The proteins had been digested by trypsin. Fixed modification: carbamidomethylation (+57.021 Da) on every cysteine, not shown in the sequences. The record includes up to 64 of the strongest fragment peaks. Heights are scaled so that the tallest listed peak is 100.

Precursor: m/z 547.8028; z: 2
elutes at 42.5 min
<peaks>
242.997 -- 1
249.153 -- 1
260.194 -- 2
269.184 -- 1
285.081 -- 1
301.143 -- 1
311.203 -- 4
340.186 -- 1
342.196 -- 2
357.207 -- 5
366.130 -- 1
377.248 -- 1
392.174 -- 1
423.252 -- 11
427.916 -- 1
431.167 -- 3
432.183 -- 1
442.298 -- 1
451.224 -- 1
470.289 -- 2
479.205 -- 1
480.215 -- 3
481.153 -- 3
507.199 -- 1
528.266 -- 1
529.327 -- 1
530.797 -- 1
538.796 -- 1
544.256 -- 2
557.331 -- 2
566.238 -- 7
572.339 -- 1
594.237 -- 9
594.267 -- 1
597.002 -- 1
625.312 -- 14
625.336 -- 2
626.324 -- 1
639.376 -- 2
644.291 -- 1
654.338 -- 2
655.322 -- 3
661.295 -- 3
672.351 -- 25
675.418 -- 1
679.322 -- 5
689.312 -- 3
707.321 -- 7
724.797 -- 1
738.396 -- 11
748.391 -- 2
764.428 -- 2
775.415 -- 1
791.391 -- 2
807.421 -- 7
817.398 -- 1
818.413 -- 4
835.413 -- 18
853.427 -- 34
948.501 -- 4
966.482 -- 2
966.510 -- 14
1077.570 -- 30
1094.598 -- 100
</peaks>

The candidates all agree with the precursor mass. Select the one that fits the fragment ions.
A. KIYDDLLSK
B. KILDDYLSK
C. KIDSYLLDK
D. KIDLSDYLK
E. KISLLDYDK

The answer is D.

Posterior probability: 99%
Fragment annotation: 260.194 (y(2)+), 423.252 (y(3)+), 625.312 (y(5)+), 738.396 (y(6)+), 853.427 (y(7)+), 966.510 (y(8)+), 357.207 (b(3)+), 470.289 (b(4)+), 557.331 (b(5)+), 672.351 (b(6)+), 835.413 (b(7)+), 948.501 (b(8)+), 340.186 (b(3)-NH3+), 654.338 (b(6)-H2O+), 655.322 (b(6)-NH3+), 817.398 (b(7)-H2O+), 442.298 (a(4)+), 529.327 (a(5)+), 807.421 (a(7)+), 538.796 (p-H2O++), 1094.598 (p+)